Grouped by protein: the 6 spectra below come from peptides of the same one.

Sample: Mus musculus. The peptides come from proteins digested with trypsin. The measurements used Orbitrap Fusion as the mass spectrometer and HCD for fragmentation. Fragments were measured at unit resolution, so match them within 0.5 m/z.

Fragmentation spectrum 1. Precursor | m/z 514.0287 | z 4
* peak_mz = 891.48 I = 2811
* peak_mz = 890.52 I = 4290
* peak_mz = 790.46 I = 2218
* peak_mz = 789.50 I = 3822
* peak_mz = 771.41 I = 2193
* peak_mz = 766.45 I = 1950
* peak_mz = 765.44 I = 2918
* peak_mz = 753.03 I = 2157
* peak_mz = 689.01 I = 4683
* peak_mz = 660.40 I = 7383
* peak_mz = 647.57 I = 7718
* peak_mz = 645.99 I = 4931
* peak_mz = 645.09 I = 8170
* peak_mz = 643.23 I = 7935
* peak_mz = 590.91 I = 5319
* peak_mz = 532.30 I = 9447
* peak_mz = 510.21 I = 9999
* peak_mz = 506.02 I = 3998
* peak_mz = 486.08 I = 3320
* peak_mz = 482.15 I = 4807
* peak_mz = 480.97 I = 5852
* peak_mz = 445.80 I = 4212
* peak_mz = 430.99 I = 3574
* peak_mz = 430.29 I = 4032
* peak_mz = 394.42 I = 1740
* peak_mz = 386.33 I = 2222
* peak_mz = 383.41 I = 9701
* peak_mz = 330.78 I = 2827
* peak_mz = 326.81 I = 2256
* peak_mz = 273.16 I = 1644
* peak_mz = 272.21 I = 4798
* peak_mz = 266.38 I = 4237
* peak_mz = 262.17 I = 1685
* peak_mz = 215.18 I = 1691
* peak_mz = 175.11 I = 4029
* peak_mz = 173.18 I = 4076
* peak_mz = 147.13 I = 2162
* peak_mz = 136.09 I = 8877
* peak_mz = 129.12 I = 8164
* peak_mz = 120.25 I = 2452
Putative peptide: LGIHKTDPSTLTEEEVRK
Assignment confidence: 0.99
Ions assigned:
129.12 y1-H2O
147.13 y1
330.78 y5^2
383.41 b7^2
430.29 y11^3
445.80 y7^2
590.91 y15^3
645.09 y11^2
647.57 y17^3
660.40 y5
753.03 y13^2 or b14-H2O^2
765.44 b7
771.41 y6-H2O
789.50 y6
790.46 y6+i
890.52 y7
891.48 y7+i

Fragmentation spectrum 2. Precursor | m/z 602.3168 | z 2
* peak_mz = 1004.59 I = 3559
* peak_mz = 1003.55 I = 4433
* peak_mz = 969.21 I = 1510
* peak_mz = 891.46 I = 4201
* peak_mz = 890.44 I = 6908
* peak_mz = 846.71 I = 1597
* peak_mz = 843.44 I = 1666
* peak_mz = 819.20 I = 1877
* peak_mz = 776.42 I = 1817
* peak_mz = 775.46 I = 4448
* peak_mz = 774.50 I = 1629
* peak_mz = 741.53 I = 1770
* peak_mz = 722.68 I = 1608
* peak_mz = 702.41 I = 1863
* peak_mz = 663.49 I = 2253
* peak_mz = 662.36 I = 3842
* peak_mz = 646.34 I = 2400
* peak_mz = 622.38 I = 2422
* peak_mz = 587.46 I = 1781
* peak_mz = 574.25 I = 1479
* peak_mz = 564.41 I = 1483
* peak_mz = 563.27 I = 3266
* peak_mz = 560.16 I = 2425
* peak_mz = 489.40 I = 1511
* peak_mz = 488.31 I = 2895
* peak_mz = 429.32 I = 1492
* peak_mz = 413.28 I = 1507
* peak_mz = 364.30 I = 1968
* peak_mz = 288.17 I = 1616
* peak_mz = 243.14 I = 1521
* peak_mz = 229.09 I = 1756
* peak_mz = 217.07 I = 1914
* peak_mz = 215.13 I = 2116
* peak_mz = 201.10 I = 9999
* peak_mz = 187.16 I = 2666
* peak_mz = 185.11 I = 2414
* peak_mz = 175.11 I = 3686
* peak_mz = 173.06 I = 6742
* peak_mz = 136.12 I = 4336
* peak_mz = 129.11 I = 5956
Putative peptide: AEIDLVCELAK
Assignment confidence: 0.99
Ions assigned:
129.11 y1-H2O
173.06 a2
201.10 b2
429.32 b4
563.27 y5
564.41 y5+i
662.36 y6
775.46 y7
776.42 y7+i
890.44 y8
891.46 y8+i
1003.55 y9
1004.59 y9+i

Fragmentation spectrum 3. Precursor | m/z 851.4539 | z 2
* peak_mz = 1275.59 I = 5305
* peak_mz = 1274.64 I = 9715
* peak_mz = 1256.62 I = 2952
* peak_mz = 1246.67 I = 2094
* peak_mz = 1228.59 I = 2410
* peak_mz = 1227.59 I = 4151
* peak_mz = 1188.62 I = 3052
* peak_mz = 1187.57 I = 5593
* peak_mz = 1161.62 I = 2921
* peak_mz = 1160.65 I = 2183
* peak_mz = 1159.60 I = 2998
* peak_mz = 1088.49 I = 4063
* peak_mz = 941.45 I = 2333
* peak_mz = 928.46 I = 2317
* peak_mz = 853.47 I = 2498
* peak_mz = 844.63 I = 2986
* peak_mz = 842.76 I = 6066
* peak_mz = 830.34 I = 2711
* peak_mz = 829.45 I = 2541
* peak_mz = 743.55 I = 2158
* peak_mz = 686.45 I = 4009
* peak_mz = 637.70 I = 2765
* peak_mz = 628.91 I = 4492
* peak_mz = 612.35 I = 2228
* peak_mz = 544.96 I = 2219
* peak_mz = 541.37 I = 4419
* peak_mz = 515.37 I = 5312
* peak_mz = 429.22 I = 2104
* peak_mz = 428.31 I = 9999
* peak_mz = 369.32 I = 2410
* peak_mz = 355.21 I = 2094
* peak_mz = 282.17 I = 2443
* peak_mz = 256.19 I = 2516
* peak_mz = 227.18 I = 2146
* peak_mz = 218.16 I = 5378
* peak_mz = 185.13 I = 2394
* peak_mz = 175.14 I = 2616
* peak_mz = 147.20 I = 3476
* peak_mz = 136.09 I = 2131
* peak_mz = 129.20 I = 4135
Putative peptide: LVRGDAPECFVSPLAK
Assignment confidence: 0.99
Ions assigned:
129.20 y1-H2O
147.20 y1
185.13 a2
218.16 y2
369.32 b3
428.31 y4
429.22 y4+i
515.37 y5
541.37 b5
544.96 b10^2
612.35 b6
686.45 b13^2
842.76 precursor-H2O^2
941.45 b9
1088.49 b10
1159.60 a11
1161.62 y11
1187.57 b11
1188.62 b11+i
1246.67 a12
1256.62 b12-H2O
1274.64 b12
1275.59 b12+i

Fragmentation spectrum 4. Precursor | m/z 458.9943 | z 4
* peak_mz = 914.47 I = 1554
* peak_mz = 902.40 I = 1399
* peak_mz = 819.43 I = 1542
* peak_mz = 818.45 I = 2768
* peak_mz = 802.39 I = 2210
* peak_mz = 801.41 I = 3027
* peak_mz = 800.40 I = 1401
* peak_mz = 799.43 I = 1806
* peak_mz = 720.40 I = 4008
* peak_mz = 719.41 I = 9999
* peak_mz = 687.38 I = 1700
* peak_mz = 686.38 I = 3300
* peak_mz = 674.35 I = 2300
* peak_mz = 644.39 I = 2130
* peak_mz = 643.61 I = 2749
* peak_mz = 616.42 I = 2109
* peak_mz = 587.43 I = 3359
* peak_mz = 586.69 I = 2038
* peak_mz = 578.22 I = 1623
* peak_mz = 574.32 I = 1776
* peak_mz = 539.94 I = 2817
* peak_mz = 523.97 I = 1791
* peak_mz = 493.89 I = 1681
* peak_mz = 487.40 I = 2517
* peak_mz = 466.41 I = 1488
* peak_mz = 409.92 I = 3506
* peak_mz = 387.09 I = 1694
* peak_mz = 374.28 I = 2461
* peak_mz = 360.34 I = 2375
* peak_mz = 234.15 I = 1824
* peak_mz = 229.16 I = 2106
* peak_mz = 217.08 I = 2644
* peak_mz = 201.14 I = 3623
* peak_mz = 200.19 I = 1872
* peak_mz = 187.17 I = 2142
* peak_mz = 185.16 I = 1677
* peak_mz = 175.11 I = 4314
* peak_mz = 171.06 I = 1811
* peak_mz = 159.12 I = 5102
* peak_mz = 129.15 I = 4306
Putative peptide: TDTRAEIDLVCELAKR
Assignment confidence: 0.99
Ions assigned:
175.11 y1
217.08 b2
360.34 y6^2
374.28 y3
409.92 y7^2
466.41 y8^2
487.40 y4
523.97 y9^2
539.94 y14^3
578.22 y15^3
616.42 y5
674.35 b6
719.41 y6
720.40 y6+i
801.41 y7-NH3
818.45 y7
819.43 y7+i
902.40 b8

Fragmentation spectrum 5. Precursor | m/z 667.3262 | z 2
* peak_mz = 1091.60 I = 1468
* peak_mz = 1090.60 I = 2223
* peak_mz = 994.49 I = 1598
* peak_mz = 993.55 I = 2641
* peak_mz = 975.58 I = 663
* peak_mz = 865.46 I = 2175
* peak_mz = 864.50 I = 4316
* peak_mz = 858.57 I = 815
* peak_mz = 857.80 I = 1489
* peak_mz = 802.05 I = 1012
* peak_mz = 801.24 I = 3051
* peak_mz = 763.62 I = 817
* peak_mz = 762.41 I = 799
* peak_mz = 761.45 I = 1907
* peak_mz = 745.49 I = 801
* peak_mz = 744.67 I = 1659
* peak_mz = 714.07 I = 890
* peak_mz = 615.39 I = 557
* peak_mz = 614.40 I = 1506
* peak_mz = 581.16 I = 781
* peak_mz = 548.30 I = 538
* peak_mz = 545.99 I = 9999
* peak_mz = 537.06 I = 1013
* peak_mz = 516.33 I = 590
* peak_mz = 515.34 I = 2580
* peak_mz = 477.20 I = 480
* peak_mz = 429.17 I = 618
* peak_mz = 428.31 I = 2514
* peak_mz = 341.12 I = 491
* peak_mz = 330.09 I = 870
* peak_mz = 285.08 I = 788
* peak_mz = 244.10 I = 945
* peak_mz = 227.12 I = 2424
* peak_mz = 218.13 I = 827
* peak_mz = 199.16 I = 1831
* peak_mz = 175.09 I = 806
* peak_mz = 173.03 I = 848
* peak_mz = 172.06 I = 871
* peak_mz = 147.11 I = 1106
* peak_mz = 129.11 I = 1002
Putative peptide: GDAPECFVSPLAK
Assignment confidence: 0.99
Ions assigned:
129.11 y1-H2O
147.11 y1
173.03 b2
218.13 y2
244.10 b3
341.12 b4
428.31 y4
429.17 y4+i
515.34 y5
516.33 y5+i
545.99 y10^2
581.16 y11^2
614.40 y6
615.39 y6+i
761.45 y7
762.41 y7+i
801.24 b8-H2O
802.05 b8-H2O+i
864.50 y8
865.46 y8+i
975.58 y9-H2O
993.55 y9
994.49 y9+i
1090.60 y10
1091.60 y10+i

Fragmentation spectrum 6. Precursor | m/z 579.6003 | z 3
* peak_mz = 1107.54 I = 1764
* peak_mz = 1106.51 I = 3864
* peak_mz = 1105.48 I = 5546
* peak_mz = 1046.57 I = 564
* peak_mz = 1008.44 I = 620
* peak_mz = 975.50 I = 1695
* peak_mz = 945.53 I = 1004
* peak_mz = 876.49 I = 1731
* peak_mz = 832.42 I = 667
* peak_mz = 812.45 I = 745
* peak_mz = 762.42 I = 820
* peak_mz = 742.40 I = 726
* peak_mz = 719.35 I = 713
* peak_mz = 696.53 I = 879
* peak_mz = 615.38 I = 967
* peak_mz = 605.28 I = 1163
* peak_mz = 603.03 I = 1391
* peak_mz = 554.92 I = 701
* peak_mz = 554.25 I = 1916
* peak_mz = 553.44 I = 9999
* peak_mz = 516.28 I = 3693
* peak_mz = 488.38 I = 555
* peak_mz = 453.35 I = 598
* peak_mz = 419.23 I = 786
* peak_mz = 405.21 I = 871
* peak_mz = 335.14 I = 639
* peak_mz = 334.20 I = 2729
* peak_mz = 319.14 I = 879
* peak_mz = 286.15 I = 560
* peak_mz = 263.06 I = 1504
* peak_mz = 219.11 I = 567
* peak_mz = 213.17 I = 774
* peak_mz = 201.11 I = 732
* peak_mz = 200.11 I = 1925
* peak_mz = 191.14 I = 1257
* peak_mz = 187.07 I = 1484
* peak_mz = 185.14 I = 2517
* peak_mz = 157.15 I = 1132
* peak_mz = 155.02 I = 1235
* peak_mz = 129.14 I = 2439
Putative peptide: AGAFDAVPCYHWSAGGK
Assignment confidence: 0.99
Ions assigned:
129.14 b2 or y1-H2O
187.07 y2-NH3
200.11 b3
319.14 a4
419.23 y5
453.35 y8^2
553.44 y10^2
603.03 y11^2
605.28 y6
742.40 y7
832.42 b9
1008.44 y9
1105.48 y10
1106.51 y10+i

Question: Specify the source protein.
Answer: Monofunctional C1-tetrahydrofolate synthase, mitochondrial (Mthfd1l, Q3V3R1).

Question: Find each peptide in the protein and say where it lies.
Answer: LVRGDAPECFVSPLAK (189-204), GDAPECFVSPLAK (192-204), LGIHKTDPSTLTEEEVRK (542-559), TDTRAEIDLVCELAKR (803-818), AEIDLVCELAK (807-817), AGAFDAVPCYHWSAGGK (819-835).

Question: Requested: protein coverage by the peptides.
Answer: covered=67; length=977 residues; coverage=7%